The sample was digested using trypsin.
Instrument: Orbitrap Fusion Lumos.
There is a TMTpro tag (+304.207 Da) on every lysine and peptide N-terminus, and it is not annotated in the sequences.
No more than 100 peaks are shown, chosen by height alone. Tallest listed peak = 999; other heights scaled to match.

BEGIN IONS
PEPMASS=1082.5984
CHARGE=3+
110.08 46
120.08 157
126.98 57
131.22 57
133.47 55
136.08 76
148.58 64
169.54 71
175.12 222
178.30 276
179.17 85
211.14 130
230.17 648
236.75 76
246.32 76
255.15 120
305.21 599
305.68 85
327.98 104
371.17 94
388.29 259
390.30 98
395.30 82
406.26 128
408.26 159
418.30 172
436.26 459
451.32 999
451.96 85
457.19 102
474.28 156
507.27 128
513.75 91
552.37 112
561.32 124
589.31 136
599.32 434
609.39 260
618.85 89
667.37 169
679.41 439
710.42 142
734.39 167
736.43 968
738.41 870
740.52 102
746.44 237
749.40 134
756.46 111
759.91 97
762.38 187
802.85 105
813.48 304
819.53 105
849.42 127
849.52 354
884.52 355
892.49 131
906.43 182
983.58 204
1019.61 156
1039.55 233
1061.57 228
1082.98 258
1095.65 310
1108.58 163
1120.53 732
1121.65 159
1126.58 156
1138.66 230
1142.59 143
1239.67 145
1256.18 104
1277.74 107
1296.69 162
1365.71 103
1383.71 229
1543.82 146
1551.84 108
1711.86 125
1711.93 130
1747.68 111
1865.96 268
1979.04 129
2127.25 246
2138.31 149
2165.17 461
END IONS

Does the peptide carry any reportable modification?
No, none to report.

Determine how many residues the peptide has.
21 residues long.

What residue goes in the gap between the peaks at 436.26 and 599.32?
The two peaks differ by 163.06; this matches tyrosine (Y), residue mass 163.06.

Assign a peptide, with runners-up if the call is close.
- MYYSGVDPTKDIFTGLIGPMK, probability 0.99

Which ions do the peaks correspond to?
- imm(F), 120.08
- imm(Y), 136.08
- cleaved tag, 305.21
- a1, 408.26
- b1, 436.26
- y1, 451.32
- b2, 599.32
- y3, 679.41
- a3, 734.39
- y4, 736.43
- internal DPTK, 746.44
- b3, 762.38
- b4, 849.42
- y5, 849.52
- b5, 906.43
- y7, 1019.61
- b7, 1120.53
- b15^2+, 1142.59
- b11, 1865.96
- b12, 1979.04

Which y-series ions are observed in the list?
y1, y3, y4, y5 and y7.

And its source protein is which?
Ceruloplasmin (Cp, Q61147), residues 533 to 553.

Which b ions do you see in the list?
b1, b2, b3, b4, b5, b7, b11, b12 and b15.